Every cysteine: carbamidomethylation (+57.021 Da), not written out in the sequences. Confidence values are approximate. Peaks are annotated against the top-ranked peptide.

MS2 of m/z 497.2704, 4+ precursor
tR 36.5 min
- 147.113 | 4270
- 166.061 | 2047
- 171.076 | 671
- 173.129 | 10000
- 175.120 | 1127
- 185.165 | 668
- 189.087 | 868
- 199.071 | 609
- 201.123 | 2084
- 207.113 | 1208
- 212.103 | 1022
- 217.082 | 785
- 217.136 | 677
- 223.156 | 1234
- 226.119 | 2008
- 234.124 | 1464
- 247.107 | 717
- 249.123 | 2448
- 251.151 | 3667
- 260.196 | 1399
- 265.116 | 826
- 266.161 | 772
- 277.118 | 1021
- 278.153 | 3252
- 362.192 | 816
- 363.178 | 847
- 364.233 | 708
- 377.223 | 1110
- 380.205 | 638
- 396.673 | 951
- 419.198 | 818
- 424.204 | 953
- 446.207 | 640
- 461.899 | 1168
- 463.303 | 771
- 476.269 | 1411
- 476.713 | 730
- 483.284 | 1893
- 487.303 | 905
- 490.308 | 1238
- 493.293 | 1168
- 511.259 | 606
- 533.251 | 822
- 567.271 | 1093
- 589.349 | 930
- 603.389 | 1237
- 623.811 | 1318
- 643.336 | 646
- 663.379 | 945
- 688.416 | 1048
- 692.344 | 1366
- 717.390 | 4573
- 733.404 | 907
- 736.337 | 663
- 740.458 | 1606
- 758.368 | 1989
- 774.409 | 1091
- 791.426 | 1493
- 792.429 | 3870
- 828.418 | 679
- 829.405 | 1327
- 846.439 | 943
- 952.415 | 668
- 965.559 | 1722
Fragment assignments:
y1: 147.113
a2: 223.156
b2: 251.151
y2: 278.153
internal-PQH: 363.178
internal-HLL: 364.233
y3: 377.223
internal-HKN: 380.205
b12(3+): 461.899
internal-HLLV: 463.303
b4-NH3: 476.269
y8(2+): 483.284
y4: 490.308
b4: 493.293
b9(2+): 511.259
internal-PQHLL: 589.349
y5: 603.389
b11(2+): 623.811
internal-PQHLLV: 688.416
b12(2+): 692.344
y6: 740.458
b15-NH3(2+): 846.439
y8: 965.559
Putative peptide: IHKNPNTSEPQHLLVMK
Posterior probability: 0.99
Calculated monoisotopic mass: 1985.0517 Da
Share of listed intensity explained: 37%
Cleavages seen: 9 of 16
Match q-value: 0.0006
Protein: Sodium/potassium-transporting ATPase subunit alpha-1 (ATP1A1, P18907)
Residues: 490-506
Measured neutral mass: 1985.052 Da
Order taken from the database: I1-H2, K3-N4, P5-E9, P10-Q11

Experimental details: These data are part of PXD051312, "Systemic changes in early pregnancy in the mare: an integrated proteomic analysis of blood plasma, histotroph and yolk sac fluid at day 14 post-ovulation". Sample species: Equus caballus. Plasma lysed in Na2CO3 with inhibitors, sonicated, urea/thiourea denatured, reduced (DTT), alkylated (iodoacetamide), Lys-C/trypsin digested, lipids precipitated with formic acid, desalted; processed in batches of 12; LC-MS/MS on Orbitrap (Exactive Plus / Exploris 480). Proteolysis was carried out with trypsin. Fragmentation was carried out by HCD.